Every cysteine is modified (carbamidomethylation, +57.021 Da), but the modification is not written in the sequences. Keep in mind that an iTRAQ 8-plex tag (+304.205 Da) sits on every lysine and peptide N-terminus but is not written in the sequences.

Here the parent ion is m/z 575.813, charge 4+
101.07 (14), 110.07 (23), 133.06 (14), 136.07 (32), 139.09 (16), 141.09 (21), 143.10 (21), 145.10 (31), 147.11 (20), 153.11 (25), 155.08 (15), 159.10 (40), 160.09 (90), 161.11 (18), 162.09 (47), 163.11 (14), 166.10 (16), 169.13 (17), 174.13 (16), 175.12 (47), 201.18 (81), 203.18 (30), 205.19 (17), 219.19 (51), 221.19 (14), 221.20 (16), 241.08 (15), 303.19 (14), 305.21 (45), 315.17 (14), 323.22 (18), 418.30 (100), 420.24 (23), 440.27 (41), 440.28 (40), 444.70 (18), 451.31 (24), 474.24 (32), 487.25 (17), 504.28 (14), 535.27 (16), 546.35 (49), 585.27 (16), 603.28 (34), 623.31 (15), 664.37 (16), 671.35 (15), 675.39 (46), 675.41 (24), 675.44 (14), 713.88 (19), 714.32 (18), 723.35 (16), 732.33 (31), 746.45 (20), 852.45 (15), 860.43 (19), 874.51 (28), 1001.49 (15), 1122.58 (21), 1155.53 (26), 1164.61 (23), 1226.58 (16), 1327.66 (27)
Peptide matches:
- LQEAQVYKEEGNQR | 99%
Modifications: only the fixed ones
Molecular formula: C85[13C]14H162N28[15N]2O32
Share of listed intensity explained: 31%
Measured neutral mass: 2299.223 Da
Order not shown by the fragments: V6-Y7, G11-Q13
Fragment ions: 175.12 y1+; 474.24 y4+; 603.28 y5+; 732.33 y6+; 1164.61 y7+; 713.88 y9++; 418.30 b1+; 546.35 b2+; 675.41 b3+; 746.45 b4+; 874.51 b5+; 585.27 y5-H2O+; 714.32 y6-H2O+; 101.07 imm(Q); 136.07 imm(Y); 305.21 tag ion

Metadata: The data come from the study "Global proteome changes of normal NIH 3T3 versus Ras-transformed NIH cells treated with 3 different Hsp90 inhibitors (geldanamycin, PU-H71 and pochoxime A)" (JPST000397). The sample originates from Mus musculus. The sample was digested using trypsin. Data were collected on TripleTOF 5600.